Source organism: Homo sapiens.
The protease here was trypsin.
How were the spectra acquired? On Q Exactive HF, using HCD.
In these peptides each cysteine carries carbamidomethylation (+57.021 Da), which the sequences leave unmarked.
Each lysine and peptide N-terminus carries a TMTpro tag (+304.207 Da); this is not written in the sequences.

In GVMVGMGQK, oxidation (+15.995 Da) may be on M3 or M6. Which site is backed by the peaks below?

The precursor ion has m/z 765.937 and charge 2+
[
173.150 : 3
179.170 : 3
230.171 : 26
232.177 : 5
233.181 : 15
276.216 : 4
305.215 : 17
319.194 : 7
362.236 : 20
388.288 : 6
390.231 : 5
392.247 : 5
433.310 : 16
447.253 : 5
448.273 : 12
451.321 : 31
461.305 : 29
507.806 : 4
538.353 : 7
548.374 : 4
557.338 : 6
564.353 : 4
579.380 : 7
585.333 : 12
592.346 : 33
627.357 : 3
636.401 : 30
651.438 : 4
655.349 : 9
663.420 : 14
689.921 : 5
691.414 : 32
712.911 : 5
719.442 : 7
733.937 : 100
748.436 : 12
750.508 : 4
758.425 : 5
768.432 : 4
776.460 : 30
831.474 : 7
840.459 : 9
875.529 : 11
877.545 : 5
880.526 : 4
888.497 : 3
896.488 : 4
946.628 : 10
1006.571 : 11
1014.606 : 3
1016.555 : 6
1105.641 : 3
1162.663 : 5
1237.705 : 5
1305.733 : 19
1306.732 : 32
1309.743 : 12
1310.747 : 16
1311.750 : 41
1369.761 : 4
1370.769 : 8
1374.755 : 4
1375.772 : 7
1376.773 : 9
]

The modification is assigned to M6: GVMVGM(+15.99)GQK. Modification at M6 explains b3 at 592.346, b4 at 691.414 and b5 at 748.436; modification at M3 does not.

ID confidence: 99%
Peak identities: intact tag 305.215; b1 362.236; a2 433.310; y1 451.321; b2 461.305; a3 564.353; y2 579.380; b3 592.346; y3 636.401; a4 663.420; b4 691.414; y4-CH4SO 719.442; prec-CH4SO++ 733.937; b5 748.436; y5-CH4SO 776.460; b6-CH4SO 831.474; y5 840.459; y6-CH4SO 875.529; b7-CH4SO 888.497; y7-CH4SO 1006.571; b8-CH4SO 1016.555; y8-CH4SO 1105.641